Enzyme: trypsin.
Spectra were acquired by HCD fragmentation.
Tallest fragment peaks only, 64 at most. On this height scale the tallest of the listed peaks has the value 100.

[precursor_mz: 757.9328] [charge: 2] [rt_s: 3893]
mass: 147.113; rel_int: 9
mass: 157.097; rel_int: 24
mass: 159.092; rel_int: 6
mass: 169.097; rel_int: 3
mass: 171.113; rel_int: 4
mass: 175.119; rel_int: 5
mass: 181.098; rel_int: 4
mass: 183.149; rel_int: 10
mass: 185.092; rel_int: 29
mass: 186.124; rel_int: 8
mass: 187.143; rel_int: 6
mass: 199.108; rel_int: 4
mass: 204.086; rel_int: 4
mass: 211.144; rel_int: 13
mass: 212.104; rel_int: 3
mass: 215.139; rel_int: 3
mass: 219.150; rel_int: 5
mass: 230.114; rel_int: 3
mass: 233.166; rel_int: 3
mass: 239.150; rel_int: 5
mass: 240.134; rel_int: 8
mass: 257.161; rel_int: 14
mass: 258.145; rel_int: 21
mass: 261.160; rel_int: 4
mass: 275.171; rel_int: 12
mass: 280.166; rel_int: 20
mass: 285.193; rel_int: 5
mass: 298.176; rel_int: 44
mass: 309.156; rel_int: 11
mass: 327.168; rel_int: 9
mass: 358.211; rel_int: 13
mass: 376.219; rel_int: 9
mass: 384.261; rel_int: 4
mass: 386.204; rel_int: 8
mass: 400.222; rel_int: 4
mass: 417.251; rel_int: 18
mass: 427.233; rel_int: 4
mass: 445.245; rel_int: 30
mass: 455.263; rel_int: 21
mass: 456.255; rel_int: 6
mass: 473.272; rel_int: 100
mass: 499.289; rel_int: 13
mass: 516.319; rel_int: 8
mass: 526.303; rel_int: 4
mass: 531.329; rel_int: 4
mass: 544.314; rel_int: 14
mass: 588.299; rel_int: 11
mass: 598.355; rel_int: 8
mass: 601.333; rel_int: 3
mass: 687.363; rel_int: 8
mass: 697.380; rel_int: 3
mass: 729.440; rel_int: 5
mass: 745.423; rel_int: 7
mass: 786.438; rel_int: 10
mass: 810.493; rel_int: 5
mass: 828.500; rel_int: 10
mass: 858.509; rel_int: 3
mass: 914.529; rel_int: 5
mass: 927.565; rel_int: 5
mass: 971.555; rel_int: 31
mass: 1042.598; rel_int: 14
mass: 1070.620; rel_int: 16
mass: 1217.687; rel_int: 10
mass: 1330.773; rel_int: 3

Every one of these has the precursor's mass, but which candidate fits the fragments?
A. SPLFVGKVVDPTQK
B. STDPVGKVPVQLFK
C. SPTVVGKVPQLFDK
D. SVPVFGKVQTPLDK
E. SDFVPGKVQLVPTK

A - SPLFVGKVVDPTQK.

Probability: 99%
Marked peaks: {"y1": 147.11, "a2": 157.10, "int. PT-CO": 171.11, "int. PT-H2O": 181.10, "int. PL-CO": 183.15, "b2": 185.09, "int. GK": 186.12, "int. PT": 199.11, "int. PL": 211.14, "int. TQ-H2O": 212.10, "int. TQ": 230.11, "int. LF-CO": 233.17, "y2-H2O": 257.16, "y2-NH3": 258.15, "int. LF": 261.16, "y2": 275.17, "b3-H2O": 280.17, "int. VGK": 285.19, "b3": 298.18, "int. PTQ-H2O": 309.16, "int. PTQ": 327.17, "y3-H2O": 358.21, "y3": 376.22, "int. VGKV": 384.26, "a4": 417.25, "b4-H2O": 427.23, "b4": 445.25, "y4-H2O": 455.26, "y4": 473.27, "a5": 516.32, "b5-H2O": 526.30, "b5": 544.31, "y5": 588.30, "b6": 601.33, "y6": 687.36, "b7": 729.44, "y7": 786.44, "b8-H2O": 810.49, "b8": 828.50, "y8": 914.53, "b9": 927.57, "y9": 971.56, "b10": 1042.60, "y10": 1070.62, "y11": 1217.69, "y12": 1330.77}